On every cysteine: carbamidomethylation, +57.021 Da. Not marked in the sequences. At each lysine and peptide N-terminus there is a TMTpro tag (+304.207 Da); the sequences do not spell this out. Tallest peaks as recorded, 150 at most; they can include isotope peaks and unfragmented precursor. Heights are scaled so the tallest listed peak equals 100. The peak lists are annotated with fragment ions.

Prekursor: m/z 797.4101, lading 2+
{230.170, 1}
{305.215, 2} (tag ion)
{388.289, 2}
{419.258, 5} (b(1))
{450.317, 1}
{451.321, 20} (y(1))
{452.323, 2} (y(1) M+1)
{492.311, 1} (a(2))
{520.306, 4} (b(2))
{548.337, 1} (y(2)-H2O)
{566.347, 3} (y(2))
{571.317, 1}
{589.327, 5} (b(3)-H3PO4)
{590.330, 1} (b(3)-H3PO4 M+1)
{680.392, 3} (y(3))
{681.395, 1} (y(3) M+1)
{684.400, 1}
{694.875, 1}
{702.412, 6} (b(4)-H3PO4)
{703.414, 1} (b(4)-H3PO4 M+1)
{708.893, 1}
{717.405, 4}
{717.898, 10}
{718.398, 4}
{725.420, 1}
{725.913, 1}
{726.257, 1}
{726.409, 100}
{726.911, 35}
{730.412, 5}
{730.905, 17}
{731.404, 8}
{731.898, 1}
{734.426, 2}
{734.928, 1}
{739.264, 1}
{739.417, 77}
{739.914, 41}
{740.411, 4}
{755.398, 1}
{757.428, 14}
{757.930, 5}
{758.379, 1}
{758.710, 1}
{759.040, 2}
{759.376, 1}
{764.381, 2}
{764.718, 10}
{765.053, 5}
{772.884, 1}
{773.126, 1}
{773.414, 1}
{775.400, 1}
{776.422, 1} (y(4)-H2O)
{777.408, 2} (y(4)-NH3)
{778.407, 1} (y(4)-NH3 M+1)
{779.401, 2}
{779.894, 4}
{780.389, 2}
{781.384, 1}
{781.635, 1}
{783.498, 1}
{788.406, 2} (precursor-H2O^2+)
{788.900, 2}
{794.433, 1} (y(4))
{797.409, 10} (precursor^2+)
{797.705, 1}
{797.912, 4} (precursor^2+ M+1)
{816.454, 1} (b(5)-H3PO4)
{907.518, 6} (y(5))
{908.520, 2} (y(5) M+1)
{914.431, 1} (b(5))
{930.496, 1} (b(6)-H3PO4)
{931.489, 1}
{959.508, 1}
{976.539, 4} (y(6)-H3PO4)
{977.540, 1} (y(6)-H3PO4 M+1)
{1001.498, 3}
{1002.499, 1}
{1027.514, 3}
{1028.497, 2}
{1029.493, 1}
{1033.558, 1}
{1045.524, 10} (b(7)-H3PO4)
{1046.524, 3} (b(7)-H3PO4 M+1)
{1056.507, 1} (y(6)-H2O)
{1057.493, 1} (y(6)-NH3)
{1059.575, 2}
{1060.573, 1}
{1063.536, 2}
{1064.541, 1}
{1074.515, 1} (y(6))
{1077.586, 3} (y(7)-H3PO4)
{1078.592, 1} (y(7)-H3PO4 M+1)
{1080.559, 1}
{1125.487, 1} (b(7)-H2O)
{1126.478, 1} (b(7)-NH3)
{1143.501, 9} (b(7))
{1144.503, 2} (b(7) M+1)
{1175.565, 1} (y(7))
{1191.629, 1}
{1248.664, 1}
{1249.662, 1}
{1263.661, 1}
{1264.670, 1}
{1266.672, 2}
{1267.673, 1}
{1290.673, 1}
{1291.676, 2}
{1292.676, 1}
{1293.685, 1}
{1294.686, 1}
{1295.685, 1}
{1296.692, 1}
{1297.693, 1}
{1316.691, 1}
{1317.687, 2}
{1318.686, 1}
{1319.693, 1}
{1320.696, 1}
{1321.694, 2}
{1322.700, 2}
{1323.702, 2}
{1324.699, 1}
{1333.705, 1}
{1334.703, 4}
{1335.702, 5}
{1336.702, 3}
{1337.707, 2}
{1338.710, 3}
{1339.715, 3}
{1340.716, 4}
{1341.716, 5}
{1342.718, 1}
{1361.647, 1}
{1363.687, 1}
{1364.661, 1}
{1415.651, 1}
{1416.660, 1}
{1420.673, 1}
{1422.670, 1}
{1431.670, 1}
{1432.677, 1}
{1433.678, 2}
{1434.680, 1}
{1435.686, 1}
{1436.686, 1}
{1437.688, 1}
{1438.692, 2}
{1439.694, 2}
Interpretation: NTS[+79.9663]INNDK, confident, 99%
Mods: phosphorylation on S3; Elemental formula: C51[13C]14H111N14[15N]4O25P; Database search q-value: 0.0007; Source protein: Btz domain-containing protein (PF3D7_1415400, Q8ILU2); Taxon: Plasmodium falciparum; Measured neutral mass: 1592.806 Da

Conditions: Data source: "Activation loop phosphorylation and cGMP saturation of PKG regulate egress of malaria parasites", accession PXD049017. Sample source (organism): Plasmodium falciparum 3D7. Saponin-lysed schizonts, urea extraction, LysC/trypsin digestion, TMTpro 18-plex labelling, SMOAC (TiO2 and Fe-NTA) phosphopeptide enrichment, high-pH reversed-phase fractionation; nanoLC on 50 cm EASY-Spray column, Orbitrap DDA with HCD MS2 and SPS MS3. Conditions of this sample: strain: 3D7; material: schizonts; treatment: compound 2 for 2 h then washout for 15 min; extract: phosphopeptides (SMOAC TiO2 and Fe-NTA), high pH reversed-phase fraction; tmt mix: PKG-GFP control, pkg T695A and pkg T695E lines (rapamycin treated), 3 biological x 2 technical replicates; fraction: 4. The proteins were cleaved with trypsin. Instrument used: Orbitrap Eclipse. Fragmentation used: CID.